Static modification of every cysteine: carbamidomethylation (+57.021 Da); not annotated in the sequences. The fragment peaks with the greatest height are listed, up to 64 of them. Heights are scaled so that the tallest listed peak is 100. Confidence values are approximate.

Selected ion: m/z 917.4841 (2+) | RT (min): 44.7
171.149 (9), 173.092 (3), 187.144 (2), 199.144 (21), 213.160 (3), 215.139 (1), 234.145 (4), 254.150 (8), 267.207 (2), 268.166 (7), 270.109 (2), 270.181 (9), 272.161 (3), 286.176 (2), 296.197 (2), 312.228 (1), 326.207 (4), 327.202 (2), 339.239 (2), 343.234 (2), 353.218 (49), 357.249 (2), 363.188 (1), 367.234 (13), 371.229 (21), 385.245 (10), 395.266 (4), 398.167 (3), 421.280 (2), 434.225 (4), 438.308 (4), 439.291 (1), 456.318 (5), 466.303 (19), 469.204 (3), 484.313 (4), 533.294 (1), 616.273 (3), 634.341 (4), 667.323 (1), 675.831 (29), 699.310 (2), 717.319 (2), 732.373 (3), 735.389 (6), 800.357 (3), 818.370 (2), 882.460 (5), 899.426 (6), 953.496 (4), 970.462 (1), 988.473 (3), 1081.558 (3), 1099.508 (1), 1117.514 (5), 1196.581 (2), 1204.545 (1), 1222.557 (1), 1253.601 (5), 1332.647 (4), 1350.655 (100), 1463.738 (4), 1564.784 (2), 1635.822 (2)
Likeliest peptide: VVATIPGDQAFTTVAESK
Chance of being right: 99%
Alternative assignments: -
Elemental formula: C81H132N20O28 | Theoretical neutral mass: 1832.9520 Da | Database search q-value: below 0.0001 | Source protein: ABC transporter substrate-binding protein (H16_A3660, Q0K5K4) | Location: 379-396 | Species: Cupriavidus necator | Neutral mass: 1832.954 Da | Residues the ladder does not order: S17-K18
Marked peaks: 171.149 -> a2; 173.092 -> int(AT); 187.144 -> int(TI-CO); 199.144 -> b2; 215.139 -> int(TI); 234.145 -> y2; 254.150 -> int(VAT-H2O); 268.166 -> int(IPG); 270.109 -> int(PGD); 270.181 -> b3; 272.161 -> int(VAT); 286.176 -> int(ATI); 343.234 -> a4; 353.218 -> b4-H2O; 363.188 -> y3; 371.229 -> b4; 385.245 -> int(VATI); 398.167 -> int(PGDQ); 434.225 -> y4; 456.318 -> a5; 466.303 -> b5-H2O; 469.204 -> int(PGDQA); 484.313 -> b5; 533.294 -> y5; 616.273 -> int(PGDQAF); 634.341 -> y6; 667.323 -> y13-NH3(2+); 675.831 -> y13(2+); 732.373 -> y14(2+); 735.389 -> y7; 882.460 -> y8; 953.496 -> y9; 1081.558 -> y10; 1196.581 -> y11; 1253.601 -> y12; 1332.647 -> y13-H2O; 1350.655 -> y13; 1463.738 -> y14; 1564.784 -> y15; 1635.822 -> y16

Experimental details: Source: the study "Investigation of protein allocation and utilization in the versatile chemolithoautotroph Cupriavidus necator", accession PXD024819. In terms of species, the sample is from Cupriavidus necator H16. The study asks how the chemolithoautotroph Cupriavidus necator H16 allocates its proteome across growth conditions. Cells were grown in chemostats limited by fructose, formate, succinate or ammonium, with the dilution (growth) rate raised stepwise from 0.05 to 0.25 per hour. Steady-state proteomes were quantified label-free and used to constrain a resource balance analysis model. The sample: strain: H16 (DSM 428); genome: GCA_000009285.2; material: whole cells; setting: chemostat steady state; medium: minimal medium, ammonium limitation (fructose carbon source); dilution rate: 0.25 per hour. The proteins were cleaved with trypsin. Peptides were fragmented with HCD and the spectra were recorded on Q Exactive HF.